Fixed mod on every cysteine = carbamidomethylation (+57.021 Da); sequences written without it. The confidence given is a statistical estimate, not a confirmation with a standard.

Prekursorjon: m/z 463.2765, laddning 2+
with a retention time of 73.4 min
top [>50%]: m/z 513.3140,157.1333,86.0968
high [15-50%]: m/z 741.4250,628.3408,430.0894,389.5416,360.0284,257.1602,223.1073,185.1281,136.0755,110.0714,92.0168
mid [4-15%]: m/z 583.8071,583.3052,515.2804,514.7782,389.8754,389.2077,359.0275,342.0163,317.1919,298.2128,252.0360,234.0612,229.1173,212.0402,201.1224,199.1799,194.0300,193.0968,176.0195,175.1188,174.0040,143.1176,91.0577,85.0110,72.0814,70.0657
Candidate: ALLDPVAAR (prob. 0.99)
PTMs: none
Molecular formula: C41H72N12O12
Theoretical neutral mass: 924.5393 Da
Mass error: -0.9 ppm
Intensity explained: 61%
Cleavages seen: 5 of 8
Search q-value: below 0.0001
Protein: Probable chemotaxis transducer (PA2573, Q9I0R3)
Location: 132-140
Observed mass: 924.538 Da
Order taken from the database: A1-L2, P5-V6
Ions assigned: y1 at 175.1188, y3 at 317.1919, y5 at 513.3140, y5^2+ at 257.1602, y6 at 628.3408, y7 at 741.4250, b2 at 185.1281, b3 at 298.2128, a2 at 157.1333, internal LD-CO at 201.1224, internal LD at 229.1173, immonium P at 70.0657, immonium V at 72.0814, immonium L/I at 86.0968

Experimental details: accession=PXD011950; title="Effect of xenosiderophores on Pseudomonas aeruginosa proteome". The analysed material came from Pseudomonas aeruginosa PAO1. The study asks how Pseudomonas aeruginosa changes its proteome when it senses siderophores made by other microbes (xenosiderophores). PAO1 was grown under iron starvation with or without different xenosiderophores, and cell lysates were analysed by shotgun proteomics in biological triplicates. Conditions of this sample: strain: PAO1; material: cell lysate; medium: iron-starvation medium. Digestion enzyme: trypsin. Tandem mass spectra were obtained on Q Exactive.